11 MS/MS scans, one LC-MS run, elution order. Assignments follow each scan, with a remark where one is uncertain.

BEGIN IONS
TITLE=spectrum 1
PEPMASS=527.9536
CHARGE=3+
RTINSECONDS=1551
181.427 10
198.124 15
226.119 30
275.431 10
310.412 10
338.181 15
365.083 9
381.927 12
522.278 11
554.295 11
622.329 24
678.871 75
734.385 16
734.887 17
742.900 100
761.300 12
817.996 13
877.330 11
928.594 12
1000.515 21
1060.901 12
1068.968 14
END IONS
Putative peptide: unidentified

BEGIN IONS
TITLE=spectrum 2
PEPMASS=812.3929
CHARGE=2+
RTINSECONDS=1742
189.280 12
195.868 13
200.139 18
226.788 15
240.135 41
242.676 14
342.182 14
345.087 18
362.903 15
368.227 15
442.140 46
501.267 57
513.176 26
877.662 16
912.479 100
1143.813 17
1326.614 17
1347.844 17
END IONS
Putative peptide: no peptide assigned

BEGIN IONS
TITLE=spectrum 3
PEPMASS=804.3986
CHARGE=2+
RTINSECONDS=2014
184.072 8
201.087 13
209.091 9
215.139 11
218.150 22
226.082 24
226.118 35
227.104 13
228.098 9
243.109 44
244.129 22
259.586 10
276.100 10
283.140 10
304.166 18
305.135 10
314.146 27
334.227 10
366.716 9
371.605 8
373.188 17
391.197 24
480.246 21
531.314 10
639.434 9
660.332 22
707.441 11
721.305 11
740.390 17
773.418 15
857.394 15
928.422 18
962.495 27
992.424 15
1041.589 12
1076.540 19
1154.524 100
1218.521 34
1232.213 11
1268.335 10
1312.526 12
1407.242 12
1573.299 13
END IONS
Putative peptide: unidentified

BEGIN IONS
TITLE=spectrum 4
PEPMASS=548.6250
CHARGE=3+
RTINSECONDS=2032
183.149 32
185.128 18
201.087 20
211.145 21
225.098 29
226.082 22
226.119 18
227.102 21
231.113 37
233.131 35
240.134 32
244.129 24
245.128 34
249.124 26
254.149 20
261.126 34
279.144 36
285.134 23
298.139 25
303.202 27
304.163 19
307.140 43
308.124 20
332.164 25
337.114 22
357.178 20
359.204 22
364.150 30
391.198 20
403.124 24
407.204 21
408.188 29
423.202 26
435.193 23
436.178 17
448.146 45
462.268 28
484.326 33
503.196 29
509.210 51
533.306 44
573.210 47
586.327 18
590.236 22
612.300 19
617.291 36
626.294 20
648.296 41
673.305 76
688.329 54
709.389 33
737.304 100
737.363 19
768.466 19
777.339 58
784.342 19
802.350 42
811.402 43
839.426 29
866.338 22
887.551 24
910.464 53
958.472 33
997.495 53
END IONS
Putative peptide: LKAVADIGVETNEER (confidence 0.75)
Annotated peaks: 304.163 [y2]; 648.296 [y5]; 768.466 [b8]; 777.339 [y6]

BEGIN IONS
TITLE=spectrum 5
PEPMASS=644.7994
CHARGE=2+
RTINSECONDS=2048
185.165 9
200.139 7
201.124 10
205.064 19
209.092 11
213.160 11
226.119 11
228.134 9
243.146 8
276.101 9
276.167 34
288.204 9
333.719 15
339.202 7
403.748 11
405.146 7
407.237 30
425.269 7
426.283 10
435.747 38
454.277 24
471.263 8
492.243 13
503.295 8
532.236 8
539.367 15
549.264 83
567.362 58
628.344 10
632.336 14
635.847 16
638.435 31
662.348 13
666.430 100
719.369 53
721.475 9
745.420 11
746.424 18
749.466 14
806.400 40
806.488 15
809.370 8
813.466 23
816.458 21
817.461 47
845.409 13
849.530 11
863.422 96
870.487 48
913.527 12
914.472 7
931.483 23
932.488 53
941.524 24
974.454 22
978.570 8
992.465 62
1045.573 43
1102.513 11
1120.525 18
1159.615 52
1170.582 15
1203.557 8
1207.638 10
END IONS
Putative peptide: unidentified
Seems to contain ions of: RPTVLVM(ox)GAEGSGLGSETR [z=3] - 276.167 [y2]; 454.277 [b4]; 492.243 [y4]; 549.264 [y5]; 567.362 [b5]; 662.348 [y6]; 666.430 [b6]; 719.369 [y7]; 806.400 [y8]; 813.466 [b7]; 863.422 [y9]; 870.487 [b8]; 941.524 [b9]; 992.465 [y10]; 1120.525 [y12]

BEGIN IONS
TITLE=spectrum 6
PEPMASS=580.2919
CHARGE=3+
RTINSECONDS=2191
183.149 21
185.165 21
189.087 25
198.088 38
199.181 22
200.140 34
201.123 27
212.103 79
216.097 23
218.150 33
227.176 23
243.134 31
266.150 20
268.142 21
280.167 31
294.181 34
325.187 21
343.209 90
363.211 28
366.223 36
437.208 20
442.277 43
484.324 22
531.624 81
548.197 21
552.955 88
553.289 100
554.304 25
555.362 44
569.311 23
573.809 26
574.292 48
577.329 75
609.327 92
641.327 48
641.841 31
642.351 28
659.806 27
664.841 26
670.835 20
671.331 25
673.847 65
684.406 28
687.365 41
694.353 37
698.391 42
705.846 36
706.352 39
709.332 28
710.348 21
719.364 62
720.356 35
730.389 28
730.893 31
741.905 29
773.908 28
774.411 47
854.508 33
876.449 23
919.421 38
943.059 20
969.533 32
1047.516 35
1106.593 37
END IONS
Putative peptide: QSLEAFREM(ox)M(ox)PLVR (confidence 0.70)
Annotated peaks: 198.088 [b2-H2O]; 216.097 [b2]; 484.324 [y4]; 574.292 [prec-H2O+++]; 609.327 [y10-CH4SO++]; 641.327 [y10++]; 673.847 [y11-CH4SO++]; 705.846 [y11++]; 706.352 [y11++ M+1]

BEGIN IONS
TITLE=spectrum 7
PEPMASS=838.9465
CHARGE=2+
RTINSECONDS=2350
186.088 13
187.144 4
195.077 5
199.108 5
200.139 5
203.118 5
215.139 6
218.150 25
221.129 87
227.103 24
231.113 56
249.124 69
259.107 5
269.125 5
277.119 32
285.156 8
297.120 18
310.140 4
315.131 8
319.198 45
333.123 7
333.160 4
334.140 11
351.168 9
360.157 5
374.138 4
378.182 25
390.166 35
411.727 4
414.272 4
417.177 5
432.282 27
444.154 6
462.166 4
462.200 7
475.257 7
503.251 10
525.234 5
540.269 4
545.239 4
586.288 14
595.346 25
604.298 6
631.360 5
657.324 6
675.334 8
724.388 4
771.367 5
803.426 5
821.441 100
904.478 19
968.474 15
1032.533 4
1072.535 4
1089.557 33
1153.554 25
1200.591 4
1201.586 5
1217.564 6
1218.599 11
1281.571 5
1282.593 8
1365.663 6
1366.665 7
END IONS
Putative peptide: no peptide assigned
Seems to contain ions of: FTFEGQM(ox)PEYLTAK [z=2] - 218.150 [y2]; 249.124 [b2]; 319.198 [y3]; 432.282 [y4]; 525.234 [b4]; 595.346 [y5]; 724.388 [y6]; 821.441 [y7]; 968.474 [y8]; 1153.554 [y10]; 1282.593 [y11]

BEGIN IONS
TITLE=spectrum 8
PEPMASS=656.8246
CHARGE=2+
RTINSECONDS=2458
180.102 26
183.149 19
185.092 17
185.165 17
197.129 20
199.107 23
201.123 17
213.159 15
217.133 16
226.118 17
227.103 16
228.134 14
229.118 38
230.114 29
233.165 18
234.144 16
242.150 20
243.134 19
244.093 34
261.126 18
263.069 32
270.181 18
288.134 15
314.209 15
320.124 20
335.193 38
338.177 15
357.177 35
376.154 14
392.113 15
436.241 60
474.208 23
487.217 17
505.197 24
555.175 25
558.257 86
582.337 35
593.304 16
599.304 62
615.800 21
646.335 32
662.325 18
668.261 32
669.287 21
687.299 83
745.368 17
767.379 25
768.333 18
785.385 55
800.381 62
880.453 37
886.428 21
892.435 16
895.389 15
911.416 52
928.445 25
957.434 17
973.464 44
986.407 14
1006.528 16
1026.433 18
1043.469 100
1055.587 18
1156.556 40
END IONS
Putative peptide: unidentified

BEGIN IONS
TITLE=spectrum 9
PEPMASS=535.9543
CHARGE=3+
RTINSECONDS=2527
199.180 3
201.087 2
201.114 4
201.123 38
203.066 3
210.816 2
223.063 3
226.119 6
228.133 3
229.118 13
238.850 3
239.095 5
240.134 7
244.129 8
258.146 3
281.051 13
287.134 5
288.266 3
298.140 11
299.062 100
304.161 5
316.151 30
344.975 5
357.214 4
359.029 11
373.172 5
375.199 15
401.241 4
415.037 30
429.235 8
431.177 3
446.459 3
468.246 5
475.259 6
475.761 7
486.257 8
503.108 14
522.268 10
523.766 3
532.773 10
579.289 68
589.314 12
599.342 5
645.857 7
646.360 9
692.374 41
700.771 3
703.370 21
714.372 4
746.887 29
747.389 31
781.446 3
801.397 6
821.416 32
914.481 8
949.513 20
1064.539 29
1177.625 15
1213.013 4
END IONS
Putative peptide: no reliable match

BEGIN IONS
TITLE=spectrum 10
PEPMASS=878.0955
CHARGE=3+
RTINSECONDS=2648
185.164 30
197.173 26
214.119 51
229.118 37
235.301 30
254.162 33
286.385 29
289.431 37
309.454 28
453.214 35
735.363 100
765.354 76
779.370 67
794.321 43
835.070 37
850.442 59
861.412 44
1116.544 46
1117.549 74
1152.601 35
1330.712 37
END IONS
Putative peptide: unknown

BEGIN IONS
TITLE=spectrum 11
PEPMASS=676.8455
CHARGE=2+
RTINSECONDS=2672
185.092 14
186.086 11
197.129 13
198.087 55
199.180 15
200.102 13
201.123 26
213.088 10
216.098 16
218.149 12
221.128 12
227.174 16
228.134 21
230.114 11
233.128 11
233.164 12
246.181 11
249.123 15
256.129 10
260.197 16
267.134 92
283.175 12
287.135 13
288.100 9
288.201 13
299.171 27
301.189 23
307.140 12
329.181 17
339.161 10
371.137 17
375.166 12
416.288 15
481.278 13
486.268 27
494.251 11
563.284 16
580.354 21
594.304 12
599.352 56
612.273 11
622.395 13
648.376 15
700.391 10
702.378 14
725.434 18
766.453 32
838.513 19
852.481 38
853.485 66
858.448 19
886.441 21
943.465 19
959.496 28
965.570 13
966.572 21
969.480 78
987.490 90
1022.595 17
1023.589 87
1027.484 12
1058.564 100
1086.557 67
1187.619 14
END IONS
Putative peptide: none found
Seems to contain ions of: GTGLGLSSVYGIVK [z=2] - 216.098 [b3]; 246.181 [y2]; 329.181 [b4]; 416.288 [y4]; 852.481 [y8]; 965.570 [y9]

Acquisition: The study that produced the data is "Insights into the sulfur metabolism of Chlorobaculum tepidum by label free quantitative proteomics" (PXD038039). In terms of species, the sample is from Chlorobaculum tepidum TLS. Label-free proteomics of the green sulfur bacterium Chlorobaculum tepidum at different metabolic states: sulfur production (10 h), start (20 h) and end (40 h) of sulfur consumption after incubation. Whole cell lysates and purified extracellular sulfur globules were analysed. Digestion was done with trypsin. Fragmentation | HCD.